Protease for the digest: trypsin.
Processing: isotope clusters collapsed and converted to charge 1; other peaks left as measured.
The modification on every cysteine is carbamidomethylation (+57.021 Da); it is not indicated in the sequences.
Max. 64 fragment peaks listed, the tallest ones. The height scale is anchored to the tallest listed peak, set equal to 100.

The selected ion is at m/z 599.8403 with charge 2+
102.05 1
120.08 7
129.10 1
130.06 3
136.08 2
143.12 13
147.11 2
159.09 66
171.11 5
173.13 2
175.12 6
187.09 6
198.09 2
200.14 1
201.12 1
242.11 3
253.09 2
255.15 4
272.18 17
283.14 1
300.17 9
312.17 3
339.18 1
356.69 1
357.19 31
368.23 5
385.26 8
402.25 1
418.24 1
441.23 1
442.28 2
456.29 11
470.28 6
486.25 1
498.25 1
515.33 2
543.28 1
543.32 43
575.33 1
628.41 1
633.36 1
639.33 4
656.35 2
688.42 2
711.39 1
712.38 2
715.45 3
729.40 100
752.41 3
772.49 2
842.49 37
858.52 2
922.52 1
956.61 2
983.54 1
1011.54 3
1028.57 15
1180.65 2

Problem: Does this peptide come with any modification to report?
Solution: The answer is no.

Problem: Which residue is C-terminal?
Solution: R = arginine.

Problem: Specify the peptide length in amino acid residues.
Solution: 10 amino acid residues.

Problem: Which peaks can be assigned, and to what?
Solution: 143.12 (a2), 159.09 (Imm-W), 171.11 (b2), 175.12 (y1), 272.18 (internal IW-CO), 300.17 (internal IW), 339.18 (b3-H2O), 356.69 (y6-NH3^2), 357.19 (b3), 368.23 (y3-NH3), 385.26 (y3), 442.28 (a4), 456.29 (y4), 470.28 (b4), 486.25 (internal WLW), 543.32 (y5), 656.35 (b5), 711.39 (y6-H2O), 712.38 (y6-NH3), 729.40 (y6), 842.49 (y7), 1011.54 (y8-NH3), 1028.57 (y8)

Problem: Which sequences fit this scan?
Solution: GIWLWSAPLR [firm]

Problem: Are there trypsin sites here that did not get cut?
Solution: There are none.